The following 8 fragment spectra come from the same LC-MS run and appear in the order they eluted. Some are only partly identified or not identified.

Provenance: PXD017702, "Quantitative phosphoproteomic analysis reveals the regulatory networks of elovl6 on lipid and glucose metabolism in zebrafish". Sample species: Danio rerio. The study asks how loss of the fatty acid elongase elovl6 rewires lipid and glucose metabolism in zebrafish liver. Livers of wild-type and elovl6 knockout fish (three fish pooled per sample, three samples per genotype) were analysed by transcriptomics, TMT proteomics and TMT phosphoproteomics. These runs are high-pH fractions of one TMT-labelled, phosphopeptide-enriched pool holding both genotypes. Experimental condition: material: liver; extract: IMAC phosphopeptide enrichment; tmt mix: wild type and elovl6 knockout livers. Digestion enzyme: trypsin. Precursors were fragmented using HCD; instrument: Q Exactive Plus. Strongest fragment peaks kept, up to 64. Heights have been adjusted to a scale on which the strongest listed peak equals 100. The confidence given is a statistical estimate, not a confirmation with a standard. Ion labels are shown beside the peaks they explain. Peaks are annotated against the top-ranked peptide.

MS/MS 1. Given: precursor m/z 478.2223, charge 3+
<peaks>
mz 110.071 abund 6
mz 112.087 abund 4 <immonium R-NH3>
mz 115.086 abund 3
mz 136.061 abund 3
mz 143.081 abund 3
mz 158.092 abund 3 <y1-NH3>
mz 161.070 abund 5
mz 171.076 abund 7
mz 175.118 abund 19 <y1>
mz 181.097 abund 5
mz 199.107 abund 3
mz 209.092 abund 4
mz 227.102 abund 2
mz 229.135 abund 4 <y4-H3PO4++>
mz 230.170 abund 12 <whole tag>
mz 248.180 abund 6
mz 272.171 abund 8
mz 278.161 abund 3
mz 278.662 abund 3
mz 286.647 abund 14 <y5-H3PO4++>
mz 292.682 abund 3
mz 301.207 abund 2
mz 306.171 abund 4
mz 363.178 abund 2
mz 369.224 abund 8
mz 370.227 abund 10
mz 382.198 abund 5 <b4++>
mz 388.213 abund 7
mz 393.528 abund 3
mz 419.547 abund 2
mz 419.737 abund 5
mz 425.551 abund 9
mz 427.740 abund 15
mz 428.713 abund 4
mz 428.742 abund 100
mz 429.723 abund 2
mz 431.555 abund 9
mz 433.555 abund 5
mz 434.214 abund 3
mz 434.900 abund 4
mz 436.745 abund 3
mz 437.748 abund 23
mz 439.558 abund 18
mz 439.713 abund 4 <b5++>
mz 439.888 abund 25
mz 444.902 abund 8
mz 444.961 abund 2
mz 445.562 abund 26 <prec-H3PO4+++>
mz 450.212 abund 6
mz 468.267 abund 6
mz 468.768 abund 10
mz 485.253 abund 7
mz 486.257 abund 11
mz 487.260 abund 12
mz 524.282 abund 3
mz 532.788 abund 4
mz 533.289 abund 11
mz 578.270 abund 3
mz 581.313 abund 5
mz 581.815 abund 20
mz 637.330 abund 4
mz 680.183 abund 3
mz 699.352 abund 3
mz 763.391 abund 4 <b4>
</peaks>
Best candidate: (+229.16)-DRFDDRGS(+79.97)R (good, 90%)
PTMs: a TMT 6/10/11-plex tag on the N-terminus and phosphorylation on S8 | Precursor error: -0.6 ppm | Bond coverage: 3 of 8

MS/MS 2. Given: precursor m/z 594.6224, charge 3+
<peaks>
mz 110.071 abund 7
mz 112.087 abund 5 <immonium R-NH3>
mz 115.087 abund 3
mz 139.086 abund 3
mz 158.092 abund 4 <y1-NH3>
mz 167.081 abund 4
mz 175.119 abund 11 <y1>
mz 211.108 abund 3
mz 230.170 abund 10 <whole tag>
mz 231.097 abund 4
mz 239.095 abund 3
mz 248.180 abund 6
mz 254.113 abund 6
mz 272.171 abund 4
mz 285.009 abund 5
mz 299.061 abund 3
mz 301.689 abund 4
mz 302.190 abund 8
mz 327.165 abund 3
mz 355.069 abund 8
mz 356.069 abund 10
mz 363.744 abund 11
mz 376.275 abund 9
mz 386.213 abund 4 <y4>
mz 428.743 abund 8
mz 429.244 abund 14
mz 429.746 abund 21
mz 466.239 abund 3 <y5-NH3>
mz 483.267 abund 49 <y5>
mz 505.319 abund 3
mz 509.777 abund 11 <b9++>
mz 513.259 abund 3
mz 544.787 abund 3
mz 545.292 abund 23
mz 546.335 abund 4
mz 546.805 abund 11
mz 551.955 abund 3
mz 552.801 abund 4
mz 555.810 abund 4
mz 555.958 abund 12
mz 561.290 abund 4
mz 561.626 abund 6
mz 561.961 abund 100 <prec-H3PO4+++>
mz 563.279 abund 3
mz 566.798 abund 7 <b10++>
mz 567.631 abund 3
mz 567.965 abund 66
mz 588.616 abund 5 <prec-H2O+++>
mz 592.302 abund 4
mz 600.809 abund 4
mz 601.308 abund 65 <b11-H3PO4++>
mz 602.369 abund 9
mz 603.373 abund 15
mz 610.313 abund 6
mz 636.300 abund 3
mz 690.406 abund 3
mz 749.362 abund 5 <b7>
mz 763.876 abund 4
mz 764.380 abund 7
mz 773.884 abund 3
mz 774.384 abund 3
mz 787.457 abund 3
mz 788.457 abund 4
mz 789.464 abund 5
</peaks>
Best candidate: (+229.16)-SSGGSSGLRNS(+79.97)PPGGR (good, 90%)
PTMs: a TMT 6/10/11-plex tag on the N-terminus and phosphorylation on S11 | Precursor error: +1.9 ppm | Bond coverage: 6 of 15

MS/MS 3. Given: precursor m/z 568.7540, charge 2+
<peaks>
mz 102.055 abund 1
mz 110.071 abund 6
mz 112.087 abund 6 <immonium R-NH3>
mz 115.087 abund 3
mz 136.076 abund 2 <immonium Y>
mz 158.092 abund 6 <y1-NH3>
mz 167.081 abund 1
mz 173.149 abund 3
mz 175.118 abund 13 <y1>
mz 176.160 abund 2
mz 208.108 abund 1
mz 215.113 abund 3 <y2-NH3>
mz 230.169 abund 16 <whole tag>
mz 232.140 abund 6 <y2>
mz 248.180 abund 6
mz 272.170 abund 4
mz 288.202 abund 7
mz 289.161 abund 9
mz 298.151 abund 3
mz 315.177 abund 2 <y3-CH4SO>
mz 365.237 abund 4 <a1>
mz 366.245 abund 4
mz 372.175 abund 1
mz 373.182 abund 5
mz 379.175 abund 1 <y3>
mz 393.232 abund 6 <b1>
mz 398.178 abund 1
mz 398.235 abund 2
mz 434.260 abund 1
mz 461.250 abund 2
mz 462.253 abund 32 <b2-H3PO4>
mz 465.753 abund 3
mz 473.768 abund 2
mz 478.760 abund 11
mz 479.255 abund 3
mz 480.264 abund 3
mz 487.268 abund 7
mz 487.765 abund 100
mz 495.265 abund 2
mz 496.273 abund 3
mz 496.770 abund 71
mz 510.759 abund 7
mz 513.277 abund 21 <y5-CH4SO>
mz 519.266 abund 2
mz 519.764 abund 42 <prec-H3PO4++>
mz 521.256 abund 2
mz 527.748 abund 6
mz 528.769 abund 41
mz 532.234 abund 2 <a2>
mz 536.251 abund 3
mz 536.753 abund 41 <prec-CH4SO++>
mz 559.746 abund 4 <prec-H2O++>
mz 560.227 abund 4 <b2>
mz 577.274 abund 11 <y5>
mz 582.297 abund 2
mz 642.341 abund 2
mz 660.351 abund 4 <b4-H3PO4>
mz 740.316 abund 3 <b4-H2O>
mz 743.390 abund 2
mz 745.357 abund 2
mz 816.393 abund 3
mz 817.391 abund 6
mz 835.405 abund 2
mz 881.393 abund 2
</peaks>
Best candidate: (+229.16)-YS(+79.97)PTM(+15.99)GR (firm, 99%)
PTMs: a TMT 6/10/11-plex tag on the N-terminus, phosphorylation on S2 and oxidation on M5 | Precursor error: -0.1 ppm | Bond coverage: 5 of 6

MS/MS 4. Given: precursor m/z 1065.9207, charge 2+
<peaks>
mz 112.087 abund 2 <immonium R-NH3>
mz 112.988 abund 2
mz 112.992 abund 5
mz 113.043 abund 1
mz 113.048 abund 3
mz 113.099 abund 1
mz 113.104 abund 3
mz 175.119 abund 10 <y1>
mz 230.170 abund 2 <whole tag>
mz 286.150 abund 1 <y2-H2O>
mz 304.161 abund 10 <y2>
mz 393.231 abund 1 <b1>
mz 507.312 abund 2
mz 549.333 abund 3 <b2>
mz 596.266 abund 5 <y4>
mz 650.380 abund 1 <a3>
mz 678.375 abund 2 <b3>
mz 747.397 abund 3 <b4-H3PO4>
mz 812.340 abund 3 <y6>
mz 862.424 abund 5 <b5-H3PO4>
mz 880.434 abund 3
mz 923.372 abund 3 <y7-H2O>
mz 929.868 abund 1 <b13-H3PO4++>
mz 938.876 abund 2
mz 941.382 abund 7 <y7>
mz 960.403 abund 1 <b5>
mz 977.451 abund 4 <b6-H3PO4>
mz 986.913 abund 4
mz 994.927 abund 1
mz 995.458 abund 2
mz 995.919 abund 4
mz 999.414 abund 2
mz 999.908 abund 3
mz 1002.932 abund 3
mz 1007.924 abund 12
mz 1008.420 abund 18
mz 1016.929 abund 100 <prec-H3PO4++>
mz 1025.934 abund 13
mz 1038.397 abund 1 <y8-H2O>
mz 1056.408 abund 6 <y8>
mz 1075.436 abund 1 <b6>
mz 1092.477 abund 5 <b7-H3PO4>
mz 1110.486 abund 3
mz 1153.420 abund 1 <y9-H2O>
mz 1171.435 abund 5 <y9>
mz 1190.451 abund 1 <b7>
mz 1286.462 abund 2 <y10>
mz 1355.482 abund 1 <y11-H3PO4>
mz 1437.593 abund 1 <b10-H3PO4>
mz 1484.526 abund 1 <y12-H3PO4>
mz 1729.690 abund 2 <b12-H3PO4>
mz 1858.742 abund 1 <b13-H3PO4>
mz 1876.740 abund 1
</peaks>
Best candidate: (+229.16)-YRES(+79.97)DDDESEYEER (firm, 99%)
PTMs: a TMT 6/10/11-plex tag on the N-terminus and phosphorylation on S4 | Precursor error: +0.1 ppm | Bond coverage: 11 of 13

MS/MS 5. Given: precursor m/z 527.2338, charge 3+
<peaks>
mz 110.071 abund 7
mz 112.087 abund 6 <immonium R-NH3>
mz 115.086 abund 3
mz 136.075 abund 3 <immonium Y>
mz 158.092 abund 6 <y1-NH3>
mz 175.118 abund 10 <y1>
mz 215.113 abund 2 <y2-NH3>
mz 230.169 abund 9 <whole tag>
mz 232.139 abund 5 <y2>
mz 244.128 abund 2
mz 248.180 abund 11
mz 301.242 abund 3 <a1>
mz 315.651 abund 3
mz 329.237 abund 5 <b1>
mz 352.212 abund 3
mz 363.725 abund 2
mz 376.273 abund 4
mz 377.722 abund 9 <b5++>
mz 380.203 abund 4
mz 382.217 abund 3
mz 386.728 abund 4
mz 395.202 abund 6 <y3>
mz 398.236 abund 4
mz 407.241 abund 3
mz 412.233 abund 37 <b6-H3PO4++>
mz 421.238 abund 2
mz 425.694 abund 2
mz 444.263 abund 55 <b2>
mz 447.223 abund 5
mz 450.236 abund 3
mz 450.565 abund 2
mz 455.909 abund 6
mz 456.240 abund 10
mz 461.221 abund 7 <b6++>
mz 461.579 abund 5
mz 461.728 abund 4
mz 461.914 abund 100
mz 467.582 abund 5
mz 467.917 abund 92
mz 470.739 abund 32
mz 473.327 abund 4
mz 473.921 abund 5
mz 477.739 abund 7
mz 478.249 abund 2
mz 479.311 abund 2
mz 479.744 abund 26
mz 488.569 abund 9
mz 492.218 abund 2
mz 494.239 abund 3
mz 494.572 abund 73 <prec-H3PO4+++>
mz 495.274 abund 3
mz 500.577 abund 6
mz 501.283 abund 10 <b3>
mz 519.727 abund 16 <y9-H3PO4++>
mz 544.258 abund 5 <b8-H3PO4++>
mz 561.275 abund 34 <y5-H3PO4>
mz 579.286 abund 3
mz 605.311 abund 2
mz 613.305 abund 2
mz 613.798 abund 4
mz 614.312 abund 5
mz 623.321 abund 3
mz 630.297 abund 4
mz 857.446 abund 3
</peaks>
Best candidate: (+229.16)-VDGPRS(+79.97)PS(+79.97)YGR (firm, 99%)
PTMs: a TMT 6/10/11-plex tag on the N-terminus, phosphorylation on S6 and phosphorylation on S8 | Precursor error: -0.0 ppm | Bond coverage: 8 of 10

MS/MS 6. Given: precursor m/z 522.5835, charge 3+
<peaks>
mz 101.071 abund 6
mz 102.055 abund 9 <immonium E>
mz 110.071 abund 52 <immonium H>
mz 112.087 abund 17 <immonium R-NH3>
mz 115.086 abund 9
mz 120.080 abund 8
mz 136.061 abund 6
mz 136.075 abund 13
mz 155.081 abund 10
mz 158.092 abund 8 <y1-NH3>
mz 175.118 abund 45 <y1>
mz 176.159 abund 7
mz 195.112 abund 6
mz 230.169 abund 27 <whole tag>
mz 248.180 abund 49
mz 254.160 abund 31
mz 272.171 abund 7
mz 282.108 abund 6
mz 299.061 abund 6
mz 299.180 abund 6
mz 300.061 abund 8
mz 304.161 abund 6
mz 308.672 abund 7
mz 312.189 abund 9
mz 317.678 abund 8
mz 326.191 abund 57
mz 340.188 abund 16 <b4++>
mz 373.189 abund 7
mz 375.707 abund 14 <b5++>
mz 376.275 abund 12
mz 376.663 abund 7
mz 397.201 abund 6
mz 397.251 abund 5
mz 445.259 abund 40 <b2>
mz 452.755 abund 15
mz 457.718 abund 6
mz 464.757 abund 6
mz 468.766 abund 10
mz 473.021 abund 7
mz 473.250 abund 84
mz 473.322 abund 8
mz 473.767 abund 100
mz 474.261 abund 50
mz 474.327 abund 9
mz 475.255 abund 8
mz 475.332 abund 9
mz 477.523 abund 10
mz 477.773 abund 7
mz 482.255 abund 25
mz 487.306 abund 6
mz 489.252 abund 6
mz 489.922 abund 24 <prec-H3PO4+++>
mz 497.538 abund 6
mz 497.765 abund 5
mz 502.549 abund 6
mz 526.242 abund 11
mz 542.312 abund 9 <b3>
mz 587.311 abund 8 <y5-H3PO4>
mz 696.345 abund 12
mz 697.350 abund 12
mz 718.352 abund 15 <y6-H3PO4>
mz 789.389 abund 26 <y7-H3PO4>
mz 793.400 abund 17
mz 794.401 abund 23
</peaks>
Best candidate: (+229.16)-TNPHAMETIS(+79.97)R (tentative, 60%); (+229.16)-TNPHAMET(+79.97)ISR (tentative, 40%)

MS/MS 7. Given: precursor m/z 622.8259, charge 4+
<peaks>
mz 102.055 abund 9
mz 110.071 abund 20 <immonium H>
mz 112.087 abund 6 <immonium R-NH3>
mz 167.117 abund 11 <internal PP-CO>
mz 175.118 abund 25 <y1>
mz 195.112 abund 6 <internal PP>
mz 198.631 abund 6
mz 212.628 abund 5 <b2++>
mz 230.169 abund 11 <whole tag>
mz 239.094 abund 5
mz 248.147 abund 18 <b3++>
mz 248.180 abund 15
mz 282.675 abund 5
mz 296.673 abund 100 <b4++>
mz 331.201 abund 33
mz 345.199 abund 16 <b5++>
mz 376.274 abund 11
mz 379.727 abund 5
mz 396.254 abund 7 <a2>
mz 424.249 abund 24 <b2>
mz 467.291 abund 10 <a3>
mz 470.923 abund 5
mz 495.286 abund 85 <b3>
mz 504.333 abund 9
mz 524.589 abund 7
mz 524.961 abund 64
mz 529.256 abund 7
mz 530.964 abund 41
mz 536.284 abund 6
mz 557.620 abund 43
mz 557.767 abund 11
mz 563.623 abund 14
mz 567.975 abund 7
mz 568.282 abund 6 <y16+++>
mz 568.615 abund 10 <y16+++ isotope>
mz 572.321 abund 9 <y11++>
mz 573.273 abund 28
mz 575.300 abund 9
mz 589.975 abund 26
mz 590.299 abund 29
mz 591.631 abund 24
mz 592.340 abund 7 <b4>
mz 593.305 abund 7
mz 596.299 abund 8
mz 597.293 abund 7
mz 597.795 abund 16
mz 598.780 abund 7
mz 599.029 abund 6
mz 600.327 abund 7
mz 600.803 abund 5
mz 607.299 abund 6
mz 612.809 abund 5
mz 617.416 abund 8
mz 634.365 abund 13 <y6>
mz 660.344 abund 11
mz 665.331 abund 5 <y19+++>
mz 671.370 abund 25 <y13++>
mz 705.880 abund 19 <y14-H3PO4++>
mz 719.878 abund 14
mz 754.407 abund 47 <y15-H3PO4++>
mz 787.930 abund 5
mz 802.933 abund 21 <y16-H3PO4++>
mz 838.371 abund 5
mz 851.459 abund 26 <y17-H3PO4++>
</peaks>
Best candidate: (+229.16)-GHAPPPPPS(+79.97)PTPQAGRPPPPAR (good, 95%)
PTMs: a TMT 6/10/11-plex tag on the N-terminus and phosphorylation on S9 | Precursor error: +0.2 ppm | Bond coverage: 9 of 21

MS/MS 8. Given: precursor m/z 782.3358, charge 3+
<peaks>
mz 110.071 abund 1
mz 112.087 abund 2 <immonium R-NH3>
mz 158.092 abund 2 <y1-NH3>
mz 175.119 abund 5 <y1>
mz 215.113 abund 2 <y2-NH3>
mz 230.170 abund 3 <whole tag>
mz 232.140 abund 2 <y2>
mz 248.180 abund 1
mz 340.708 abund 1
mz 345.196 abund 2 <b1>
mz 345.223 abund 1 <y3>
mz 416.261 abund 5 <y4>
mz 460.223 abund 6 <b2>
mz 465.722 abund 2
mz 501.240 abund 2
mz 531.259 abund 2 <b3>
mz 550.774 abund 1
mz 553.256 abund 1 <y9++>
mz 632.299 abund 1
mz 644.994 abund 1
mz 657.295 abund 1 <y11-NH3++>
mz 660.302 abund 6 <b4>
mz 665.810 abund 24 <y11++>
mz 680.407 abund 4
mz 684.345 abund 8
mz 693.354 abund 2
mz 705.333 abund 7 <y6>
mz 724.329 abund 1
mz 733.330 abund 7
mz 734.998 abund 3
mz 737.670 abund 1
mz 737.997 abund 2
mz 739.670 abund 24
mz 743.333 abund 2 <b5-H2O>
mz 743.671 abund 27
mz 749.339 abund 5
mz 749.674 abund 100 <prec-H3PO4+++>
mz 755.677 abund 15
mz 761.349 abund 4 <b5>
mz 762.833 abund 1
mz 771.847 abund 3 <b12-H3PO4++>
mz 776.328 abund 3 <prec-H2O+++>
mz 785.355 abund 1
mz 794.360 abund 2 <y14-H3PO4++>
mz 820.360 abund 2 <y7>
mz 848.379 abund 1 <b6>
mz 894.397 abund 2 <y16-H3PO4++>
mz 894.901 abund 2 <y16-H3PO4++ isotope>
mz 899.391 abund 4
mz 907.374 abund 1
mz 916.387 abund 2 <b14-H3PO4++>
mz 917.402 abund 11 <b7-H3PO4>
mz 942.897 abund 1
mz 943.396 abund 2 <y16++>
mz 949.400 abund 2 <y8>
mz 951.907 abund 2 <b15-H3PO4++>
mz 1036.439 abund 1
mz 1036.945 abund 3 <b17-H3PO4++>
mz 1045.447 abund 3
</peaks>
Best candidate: (+229.16)-DDAETSS(+79.97)PQREDC(+57.02)EALGR (firm, 98%)
PTMs: a TMT 6/10/11-plex tag on the N-terminus, phosphorylation on S7 and carbamidomethylation on C13 | Precursor error: +0.6 ppm | Bond coverage: 15 of 17